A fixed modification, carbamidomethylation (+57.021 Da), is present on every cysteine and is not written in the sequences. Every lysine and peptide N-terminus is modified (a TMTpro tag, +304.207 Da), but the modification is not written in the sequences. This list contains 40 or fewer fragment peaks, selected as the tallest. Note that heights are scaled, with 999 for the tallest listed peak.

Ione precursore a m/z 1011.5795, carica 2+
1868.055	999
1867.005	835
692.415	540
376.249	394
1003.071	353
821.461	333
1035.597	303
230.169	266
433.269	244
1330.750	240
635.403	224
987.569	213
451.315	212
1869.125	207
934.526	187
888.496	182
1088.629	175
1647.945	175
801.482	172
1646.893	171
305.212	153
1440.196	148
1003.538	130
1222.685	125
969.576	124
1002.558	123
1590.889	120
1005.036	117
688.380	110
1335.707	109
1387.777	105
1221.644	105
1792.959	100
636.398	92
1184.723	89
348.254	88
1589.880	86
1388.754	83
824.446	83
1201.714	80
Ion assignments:
- 451.315: y1 +K
- 635.403: y3 +PS
- 692.415: y4 +G
- 821.461: y5 +E
- 1035.597: y7 +TI
- 1589.880: y13
- 1646.893: y14 +G
- 376.249: b1 +A
- 433.269: b2 +G
- 688.380: b5 +PGT
- 801.482: b6 +L
- 888.496: b7 +S
- 987.569: b8 +V
- 1088.629: b9 +T
- 1201.714: b10 +I
- 1330.750: b11 +E
- 1387.777: b12 +G
- 969.576: b8-H2O
- 348.254: a1
- 1003.071: parent-NH3++
- 305.212: cleaved tag
- 1590.889: y13 isotope
Hits:
#1 AGPGTLSVTIEGPSK, confident
Modifications: only the fixed ones
Elemental formula: C77[13C]14H154N18[15N]4O28
Calculated monoisotopic mass: 2021.1654 Da
Precursor mass error: -10.4 ppm
Bond coverage: 11 of 14
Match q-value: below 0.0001
Observed mass: 2021.144 Da
Residues the ladder does not order: P3-T5, P13-S14

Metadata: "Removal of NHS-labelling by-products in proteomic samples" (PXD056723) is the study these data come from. Organisms in this study: Homo sapiens and Bos taurus. Sample conditions: strain: Expi293; material: cell line tryptic peptides; treatment: Tris quench. Proteins were proteolysed with trypsin. Spectra were acquired by HCD fragmentation; the instrument was Orbitrap Ascend.